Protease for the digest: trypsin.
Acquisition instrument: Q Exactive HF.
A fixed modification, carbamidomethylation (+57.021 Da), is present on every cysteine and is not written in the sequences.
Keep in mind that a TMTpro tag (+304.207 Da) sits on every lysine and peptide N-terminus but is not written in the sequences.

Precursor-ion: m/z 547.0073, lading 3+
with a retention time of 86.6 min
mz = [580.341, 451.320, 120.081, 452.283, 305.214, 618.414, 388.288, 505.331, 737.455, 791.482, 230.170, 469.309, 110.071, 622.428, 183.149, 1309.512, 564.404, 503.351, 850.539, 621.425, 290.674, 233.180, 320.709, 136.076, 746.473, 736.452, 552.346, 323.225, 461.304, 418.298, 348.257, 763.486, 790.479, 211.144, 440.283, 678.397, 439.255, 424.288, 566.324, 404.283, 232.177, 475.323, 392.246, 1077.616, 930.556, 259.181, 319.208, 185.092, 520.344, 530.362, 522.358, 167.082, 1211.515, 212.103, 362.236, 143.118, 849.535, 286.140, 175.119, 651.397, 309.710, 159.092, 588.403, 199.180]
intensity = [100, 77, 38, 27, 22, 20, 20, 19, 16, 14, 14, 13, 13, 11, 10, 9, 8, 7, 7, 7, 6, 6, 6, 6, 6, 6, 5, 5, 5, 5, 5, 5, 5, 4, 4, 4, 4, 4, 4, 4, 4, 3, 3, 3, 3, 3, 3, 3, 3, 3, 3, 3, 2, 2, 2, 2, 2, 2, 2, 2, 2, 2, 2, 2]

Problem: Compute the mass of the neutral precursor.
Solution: 1638.000 Da, where the mass equals 3 times (m/z − 1.00728).

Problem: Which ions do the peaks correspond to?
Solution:
* 451.32 = y1 +K
* 564.40 = y2 +L
* 621.43 = y3 +G
* 736.45 = y4 +D
* 849.54 = y5 +L
* 452.28 = b1 +F
* 580.34 = b2 +Q
* 790.48 = b4 +PL
* 424.29 = a1
* 552.35 = a2
* 183.15 = int PL-28
* 211.14 = int PL
* 286.14 = int LDG
* 439.26 = int PLLD
* 120.08 = F immonium
* 305.21 = cleaved tag

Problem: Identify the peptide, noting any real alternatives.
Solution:
1) FQPLLDGLK (almost certain)

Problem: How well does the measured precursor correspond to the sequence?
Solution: We calculate m/z 547.0073, so the error is -0.1 ppm.

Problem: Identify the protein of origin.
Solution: Protein diaphanous homolog 1 (Diaph1, F1M775), residues 295 to 303; the same sequence is also encoded elsewhere (other genes: 1).

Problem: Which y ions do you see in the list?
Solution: y1, y2, y3, y4 and y5.